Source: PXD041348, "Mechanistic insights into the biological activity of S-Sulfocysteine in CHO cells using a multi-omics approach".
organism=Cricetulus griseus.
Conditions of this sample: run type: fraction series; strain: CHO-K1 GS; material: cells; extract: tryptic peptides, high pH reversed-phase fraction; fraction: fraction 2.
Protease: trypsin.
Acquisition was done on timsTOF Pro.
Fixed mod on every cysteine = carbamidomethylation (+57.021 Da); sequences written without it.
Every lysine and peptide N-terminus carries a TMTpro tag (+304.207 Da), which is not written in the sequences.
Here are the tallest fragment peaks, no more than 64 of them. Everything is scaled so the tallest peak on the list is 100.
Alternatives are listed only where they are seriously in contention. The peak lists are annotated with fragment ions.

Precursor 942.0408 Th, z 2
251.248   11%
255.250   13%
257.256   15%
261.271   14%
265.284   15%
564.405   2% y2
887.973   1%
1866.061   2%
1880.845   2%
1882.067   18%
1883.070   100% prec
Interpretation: VSGSQVEVNDIK (60%)
Measured neutral mass: 1882.067 Da